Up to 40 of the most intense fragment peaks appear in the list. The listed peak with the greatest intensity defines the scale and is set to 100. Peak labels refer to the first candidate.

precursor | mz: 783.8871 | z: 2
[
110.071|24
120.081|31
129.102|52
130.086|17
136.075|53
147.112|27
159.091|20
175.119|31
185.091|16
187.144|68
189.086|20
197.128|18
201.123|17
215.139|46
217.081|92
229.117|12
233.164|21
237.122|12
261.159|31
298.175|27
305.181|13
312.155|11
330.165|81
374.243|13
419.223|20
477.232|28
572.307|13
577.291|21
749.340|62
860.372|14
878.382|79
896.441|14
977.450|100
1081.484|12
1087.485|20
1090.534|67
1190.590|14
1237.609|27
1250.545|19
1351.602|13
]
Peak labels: Imm-F at 120.081, y1-H2O at 129.102, y1-NH3 at 130.086, y1 at 147.112, a2 at 189.086, y2-NH3 at 201.123, b2 at 217.081, internal VE at 229.117, internal LF-CO at 233.164, internal LF at 261.159, y3 at 305.181, b3-H2O at 312.155, b3 at 330.165, internal LFL at 374.243, y5 at 419.223, b4 at 477.232, b5-H2O at 572.307, y7 at 577.291, y9 at 749.340, y10-H2O at 860.372, y10 at 878.382, y11 at 977.450, y12 at 1090.534, y13 at 1237.609
What it could be:
#1 SELFLVEGDSAGGSAK (doubtful)
#2 SEIFLVEGDSAGGSAK (doubtful)
#3 SELFIVEGDSAGGSAK (doubtful)
#4 SEIFIVEGDSAGGSAK (doubtful)
These differ only by I and L, which have the same mass.
Observed mass: 1565.760 Da

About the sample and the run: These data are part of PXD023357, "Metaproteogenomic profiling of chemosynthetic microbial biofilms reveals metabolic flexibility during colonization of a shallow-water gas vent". Proteins were digested with trypsin.